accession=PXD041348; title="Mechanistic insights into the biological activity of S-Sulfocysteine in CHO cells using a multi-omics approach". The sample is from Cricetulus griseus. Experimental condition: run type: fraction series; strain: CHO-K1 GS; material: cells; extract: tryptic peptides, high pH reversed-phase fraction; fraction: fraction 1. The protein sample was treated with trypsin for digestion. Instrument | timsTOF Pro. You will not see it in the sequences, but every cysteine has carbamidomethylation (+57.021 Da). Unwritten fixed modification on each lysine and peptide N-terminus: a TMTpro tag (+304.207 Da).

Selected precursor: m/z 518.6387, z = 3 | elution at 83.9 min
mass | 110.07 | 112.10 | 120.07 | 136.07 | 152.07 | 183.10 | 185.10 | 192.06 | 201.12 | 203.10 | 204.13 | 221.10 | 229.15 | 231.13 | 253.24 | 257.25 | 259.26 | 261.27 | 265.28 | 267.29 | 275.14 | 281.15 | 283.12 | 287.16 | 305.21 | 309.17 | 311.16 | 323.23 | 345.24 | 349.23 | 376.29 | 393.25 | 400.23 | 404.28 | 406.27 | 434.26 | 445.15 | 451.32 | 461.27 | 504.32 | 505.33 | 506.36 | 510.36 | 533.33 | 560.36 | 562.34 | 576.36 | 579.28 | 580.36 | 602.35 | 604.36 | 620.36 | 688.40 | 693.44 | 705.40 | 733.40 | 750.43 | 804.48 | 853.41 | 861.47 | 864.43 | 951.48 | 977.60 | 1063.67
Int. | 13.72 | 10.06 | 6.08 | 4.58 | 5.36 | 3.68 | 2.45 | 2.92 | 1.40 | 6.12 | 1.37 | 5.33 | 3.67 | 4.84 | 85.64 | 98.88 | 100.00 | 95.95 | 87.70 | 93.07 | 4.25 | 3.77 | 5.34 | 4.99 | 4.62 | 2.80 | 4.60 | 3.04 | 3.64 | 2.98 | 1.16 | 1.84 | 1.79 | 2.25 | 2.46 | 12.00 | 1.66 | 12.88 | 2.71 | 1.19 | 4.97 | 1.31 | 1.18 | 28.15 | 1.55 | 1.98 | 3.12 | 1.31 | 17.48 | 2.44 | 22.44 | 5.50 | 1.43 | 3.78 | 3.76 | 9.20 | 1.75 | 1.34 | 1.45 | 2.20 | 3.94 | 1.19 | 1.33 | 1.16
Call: EVAEQLEK
Confidence: 0.90
Competing matches: n/a
Error: -1.0 ppm
Share of listed intensity explained: 15%
Stretches of unproven order: none
Annotation:
m/z 451.32: y1
m/z 580.36: y2
m/z 693.44: y3
m/z 434.26: b1
m/z 533.33: b2
m/z 604.36: b3
m/z 733.40: b4
m/z 861.47: b5
m/z 804.48: y4-NH3
m/z 406.27: a1
m/z 505.33: a2
m/z 576.36: a3
m/z 305.21: tag ion